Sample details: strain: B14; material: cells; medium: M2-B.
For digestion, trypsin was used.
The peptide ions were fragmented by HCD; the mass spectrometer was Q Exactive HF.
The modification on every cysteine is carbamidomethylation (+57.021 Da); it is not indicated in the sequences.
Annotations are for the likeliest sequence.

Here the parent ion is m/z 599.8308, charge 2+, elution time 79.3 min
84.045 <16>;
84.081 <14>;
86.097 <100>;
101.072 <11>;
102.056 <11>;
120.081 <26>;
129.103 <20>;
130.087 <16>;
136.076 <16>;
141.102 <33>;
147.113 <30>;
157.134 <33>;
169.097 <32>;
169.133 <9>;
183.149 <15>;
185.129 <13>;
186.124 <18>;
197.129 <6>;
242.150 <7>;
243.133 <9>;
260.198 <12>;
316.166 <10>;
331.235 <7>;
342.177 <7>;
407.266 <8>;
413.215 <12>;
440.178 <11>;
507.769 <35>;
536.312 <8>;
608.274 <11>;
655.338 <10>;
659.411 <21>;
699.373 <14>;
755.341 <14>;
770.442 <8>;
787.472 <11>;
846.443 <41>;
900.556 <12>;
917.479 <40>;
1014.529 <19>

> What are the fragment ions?
immonium E-H2O	84.045
immonium K-NH3	84.081
immonium L/I	86.097
immonium E	102.056
immonium F	120.081
y(1)-H2O	129.103
y(1)-NH3	130.087
immonium Y	136.076
internal PA-CO	141.102
y(1)	147.113
a(2)	157.134
internal PA	169.097
b(2)	185.129
y(2)	260.198
internal PAF	316.166
y(3)	407.266
y(8)(2+)	507.769
y(4)	536.312
internal PAFYE	608.274
y(5)	699.373
internal PAFYEF	755.341
y(6)	846.443
y(7)	917.479
y(8)	1014.529

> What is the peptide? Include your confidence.
ALPAFYEFIK
Est. probability: 99%

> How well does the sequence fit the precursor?
The calculated m/z is 599.8290, so the error is +3.0 ppm.